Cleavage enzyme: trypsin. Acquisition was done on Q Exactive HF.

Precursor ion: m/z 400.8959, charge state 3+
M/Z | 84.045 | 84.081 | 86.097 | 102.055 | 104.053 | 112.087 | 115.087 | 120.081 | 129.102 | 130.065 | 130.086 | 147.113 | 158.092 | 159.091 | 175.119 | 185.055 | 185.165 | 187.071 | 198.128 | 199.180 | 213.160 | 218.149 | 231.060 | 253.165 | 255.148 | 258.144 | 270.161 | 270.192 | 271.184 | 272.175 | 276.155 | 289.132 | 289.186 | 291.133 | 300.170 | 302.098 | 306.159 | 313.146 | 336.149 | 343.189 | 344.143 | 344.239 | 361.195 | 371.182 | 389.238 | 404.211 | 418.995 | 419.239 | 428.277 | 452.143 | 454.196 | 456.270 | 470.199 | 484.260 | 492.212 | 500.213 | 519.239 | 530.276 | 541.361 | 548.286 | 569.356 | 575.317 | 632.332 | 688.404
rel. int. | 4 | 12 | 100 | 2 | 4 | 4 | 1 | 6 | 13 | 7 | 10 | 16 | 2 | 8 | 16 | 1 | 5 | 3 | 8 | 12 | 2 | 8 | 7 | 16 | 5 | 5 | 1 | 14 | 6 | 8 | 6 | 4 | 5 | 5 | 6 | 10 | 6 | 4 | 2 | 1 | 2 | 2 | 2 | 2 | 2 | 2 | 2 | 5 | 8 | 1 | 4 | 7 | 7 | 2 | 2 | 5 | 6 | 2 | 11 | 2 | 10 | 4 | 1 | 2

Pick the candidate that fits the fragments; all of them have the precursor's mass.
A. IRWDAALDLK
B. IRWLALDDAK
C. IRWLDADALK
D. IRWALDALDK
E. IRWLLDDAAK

Candidate E.

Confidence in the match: firm
Peak identities: 84.08 imm. K-NH3, 86.10 imm. L/I, 112.09 imm. R-NH3, 129.10 y(1)-H2O, 130.09 y(1)-NH3, 147.11 y(1), 159.09 imm. W, 187.07 int(DA), 218.15 y(2), 231.06 int(DD), 253.17 b(2)-NH3, 270.19 b(2), 272.18 int(WL-CO), 289.19 y(3), 300.17 int(WL), 302.10 int(DDA), 343.19 int(RW), 344.14 int(LDD), 404.21 y(4), 428.28 a(3), 456.27 b(3), 519.24 y(5), 541.36 a(4), 569.36 b(4)